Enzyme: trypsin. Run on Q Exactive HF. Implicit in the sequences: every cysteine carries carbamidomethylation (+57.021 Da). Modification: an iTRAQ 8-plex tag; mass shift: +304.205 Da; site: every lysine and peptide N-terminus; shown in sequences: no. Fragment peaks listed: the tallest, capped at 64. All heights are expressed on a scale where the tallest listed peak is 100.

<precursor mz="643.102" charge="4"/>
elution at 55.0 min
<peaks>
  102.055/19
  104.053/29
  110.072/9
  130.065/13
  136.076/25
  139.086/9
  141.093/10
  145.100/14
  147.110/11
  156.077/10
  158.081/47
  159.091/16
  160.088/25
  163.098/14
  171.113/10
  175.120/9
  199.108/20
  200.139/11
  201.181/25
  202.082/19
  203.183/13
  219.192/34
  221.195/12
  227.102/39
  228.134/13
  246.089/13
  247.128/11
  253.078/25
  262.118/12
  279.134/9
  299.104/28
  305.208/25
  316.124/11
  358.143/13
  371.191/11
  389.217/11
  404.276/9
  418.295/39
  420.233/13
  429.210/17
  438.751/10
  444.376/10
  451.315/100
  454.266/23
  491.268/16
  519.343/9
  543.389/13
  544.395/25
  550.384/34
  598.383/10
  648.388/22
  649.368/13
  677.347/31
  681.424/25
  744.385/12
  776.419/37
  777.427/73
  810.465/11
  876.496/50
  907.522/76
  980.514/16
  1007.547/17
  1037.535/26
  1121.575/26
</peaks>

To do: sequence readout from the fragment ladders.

The neutral mass is 2568.379 Da for the 4+ precursor at m/z 643.102.

y series, read from the C-terminus, beginning at water plus a proton (19.018):
y1 451.315: +432.297 = K(+304.21)
y2 550.384: +99.069 = V
y3 681.424: +131.040 = M
y4 810.465: +129.041 = E
y5 907.522: +97.057 = P
Whole peptide (MH+) minus the last y ion: 1661.86 = a gap of unknown composition

We read the b series from the N-terminus, starting from a proton (1.007):
b1 418.295: +417.288 = L/I with the terminal +304.21
b2 519.343: +101.048 = T
b3 648.388: +129.045 = E
b4 777.427: +129.039 = E
b5 876.496: +99.069 = V
b6 1007.547: +131.051 = M
b7 1121.575: +114.028 = N

Given the precursor mass, the b ion at 1121.575 and the y ion at 907.522 break bonds that are 541.30 apart: a gap of unknown composition

Sequence with mass gaps: LTEEVMN[541.30]PEMVK. Mass does not tell L from I, so L stands for either.

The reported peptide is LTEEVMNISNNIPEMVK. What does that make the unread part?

Gap 541.30 -> ISNNI (541.286)
The peptide's calculated mass is 2568.375 Da.

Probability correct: 0.99
Peak assignments: y_1 = 451.32, y_2 = 550.38, y_3 = 681.42, y_4 = 810.47, y_5 = 907.52, y_5²⁺ = 454.27, b_1 = 418.30, b_2 = 519.34, b_3 = 648.39, b_4 = 777.43, b_5 = 876.50, b_6 = 1007.55, b_7 = 1121.58, internal-SNN = 316.12, internal-PEM = 358.14, internal-NISN = 429.21, Imm-E = 102.06, Imm-M = 104.05